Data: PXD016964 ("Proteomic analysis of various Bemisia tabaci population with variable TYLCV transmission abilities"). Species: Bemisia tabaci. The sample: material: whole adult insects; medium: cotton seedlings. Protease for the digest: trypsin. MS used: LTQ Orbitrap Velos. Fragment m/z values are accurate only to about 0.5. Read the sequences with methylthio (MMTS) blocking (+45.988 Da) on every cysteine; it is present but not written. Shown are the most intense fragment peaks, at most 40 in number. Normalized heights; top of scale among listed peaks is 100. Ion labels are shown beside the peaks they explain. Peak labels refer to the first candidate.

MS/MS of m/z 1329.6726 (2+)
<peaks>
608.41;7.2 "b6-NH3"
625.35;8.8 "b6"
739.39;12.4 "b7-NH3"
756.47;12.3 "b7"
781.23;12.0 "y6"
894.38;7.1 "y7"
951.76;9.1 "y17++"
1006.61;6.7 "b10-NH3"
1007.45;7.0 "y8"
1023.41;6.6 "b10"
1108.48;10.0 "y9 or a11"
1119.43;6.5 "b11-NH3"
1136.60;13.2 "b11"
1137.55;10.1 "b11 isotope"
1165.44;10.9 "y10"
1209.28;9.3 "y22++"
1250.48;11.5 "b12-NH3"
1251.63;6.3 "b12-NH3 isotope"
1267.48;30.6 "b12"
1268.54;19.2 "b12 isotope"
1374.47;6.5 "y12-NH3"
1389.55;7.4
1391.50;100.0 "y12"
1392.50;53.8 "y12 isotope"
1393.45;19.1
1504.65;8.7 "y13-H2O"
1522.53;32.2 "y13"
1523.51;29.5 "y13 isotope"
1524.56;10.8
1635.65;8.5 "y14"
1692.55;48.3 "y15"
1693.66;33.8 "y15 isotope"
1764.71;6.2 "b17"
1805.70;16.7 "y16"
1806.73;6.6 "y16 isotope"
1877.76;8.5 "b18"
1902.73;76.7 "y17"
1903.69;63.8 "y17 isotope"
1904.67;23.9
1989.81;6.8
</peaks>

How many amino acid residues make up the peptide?
Length: 24 residues.

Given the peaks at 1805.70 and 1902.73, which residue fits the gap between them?
The residue mass of proline (P) is 97.05, which matches the gap of 97.03.

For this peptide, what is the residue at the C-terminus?
The residue is lysine (K).

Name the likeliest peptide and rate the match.
LQIGNVMPLGLMPEGTIICNLEEK [0.99]

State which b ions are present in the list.
b6, b7, b10, b11, b12, b17 and b18.

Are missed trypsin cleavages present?
Zero missed sites.

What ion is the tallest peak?
Ion: y12. m/z: 1391.50. Corresponds to the last 12 residues (PEGTIICNLEEK), charge 1+.

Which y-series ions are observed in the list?
y6, y7, y8, y10, y12, y13, y14, y15, y16, y17 and y22.